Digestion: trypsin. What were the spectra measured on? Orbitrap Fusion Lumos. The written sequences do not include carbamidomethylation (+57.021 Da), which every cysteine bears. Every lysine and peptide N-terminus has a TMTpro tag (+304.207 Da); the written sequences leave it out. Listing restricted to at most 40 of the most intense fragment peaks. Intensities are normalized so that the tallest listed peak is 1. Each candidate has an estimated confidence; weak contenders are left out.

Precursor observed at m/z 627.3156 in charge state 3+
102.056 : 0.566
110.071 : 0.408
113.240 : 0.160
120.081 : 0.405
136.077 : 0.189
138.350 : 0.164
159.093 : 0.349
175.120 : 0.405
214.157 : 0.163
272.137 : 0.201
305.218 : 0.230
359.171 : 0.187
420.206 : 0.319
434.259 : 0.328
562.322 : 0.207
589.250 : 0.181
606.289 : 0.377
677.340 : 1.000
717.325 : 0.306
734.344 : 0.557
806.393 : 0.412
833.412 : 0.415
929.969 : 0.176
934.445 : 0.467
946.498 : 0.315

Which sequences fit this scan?
* EQDEQLVQWMNR, 99%

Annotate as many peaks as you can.
Imm-E = 102.056; Imm-W = 159.093; y1 = 175.120; y2-NH3 = 272.137; cleaved tag = 305.218; y3 = 420.206; b1 = 434.259; b2 = 562.322; y4-NH3 = 589.250; y4 = 606.289; b3 = 677.340; y5-NH3 = 717.325; y5 = 734.344; b4 = 806.393; y6 = 833.412; b5 = 934.445; y7 = 946.498

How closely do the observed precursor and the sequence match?
A theoretical m/z of 627.3146 puts the error at +1.6 ppm.